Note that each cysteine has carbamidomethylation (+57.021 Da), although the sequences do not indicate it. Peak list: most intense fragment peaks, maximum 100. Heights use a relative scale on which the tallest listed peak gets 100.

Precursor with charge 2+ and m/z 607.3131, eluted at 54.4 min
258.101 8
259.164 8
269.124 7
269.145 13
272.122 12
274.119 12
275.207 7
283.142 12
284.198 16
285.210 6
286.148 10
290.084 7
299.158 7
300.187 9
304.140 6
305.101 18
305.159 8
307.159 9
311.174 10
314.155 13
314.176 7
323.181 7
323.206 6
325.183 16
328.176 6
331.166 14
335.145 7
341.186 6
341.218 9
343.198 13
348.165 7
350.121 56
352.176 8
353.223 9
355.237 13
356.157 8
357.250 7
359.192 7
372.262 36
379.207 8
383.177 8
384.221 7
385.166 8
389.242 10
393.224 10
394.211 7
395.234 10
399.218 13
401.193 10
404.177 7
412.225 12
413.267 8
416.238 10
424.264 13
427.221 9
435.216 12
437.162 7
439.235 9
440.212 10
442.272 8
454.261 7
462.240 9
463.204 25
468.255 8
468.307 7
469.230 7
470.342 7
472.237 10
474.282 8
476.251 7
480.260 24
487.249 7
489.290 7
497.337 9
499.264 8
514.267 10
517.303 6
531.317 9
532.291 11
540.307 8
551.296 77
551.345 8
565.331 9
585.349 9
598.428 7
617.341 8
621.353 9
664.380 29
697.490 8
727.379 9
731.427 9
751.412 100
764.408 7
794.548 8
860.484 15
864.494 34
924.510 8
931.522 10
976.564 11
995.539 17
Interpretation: SMMISLASAFR (prob. 99%)
Mods: none
Error: +10.0 ppm
Share of listed intensity explained: 33%
Species: Hordeum vulgare
Order taken from the database: S1-M2, A9-R11
Peaks accounted for:
393.224 y3
480.260 y4
551.296 y5
664.380 y6
751.412 y7
864.494 y8
995.539 y9
350.121 b3
463.204 b4
305.159 y2-NH3
343.198 LASA internal
359.192 SLAS internal

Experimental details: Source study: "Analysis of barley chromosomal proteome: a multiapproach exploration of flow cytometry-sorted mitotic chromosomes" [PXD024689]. The sample was sourced from Hordeum vulgare. The study characterises the proteome of barley mitotic metaphase chromosomes purified by flow cytometric sorting, testing several nuclease-assisted protein extraction and peptide fractionation protocols. Enrichment of chromosomal proteins was assessed against the original root-tip homogenate and the chromosome-depleted fraction. Recorded for this sample: strain: Morex. Proteins were subjected to digestion with trypsin. What were the spectra measured on? maXis.